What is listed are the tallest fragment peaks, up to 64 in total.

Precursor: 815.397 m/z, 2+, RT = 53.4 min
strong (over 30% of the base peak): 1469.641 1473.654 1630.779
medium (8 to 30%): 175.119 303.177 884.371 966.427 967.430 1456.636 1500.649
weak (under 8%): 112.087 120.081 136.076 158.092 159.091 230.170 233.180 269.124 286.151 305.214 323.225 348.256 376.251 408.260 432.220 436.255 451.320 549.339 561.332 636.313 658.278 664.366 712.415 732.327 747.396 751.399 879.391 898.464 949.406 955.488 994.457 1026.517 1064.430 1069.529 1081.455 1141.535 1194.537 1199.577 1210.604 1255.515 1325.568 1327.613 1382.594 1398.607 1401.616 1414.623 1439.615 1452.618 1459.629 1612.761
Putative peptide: (tmtpro)-MIDSFGNEEQR
Est. probability: 99%
Share of listed intensity explained: 28% | Cleavages seen: 10 of 10 | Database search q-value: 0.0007 | Observed mass: 1628.779 Da | Order taken from the database: none
Fragment matches: y1 175.119, y2 303.177, y3 432.220, y6 732.327, y7 879.391, y8 966.427, y9 1081.455, y10 1194.537, b1 436.255, b2 549.339, b3 664.366, b4 751.399, b5 898.464, b6 955.488, b7 1069.529, b9 1327.613, y1-NH3 158.092, y2-NH3 286.151, y5-NH3 658.278, y8-NH3 949.406, y9-NH3 1064.430, a1 408.260, imm(R-NH3) 112.087, imm(F) 120.081, tag ion 305.214, y8 M+1 967.430

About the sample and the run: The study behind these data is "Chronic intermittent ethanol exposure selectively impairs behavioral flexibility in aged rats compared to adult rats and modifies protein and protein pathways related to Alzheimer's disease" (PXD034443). organism=Rattus norvegicus. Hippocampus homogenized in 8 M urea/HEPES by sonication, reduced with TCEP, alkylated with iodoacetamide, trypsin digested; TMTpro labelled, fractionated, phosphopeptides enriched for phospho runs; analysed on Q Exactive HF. The sample: material: hippocampus; time: young adult (8 weeks old at start); tmt mix: ethanol gavage and water gavage rats; fraction: 18. Enzyme used for proteolysis: trypsin. Acquired on Q Exactive HF.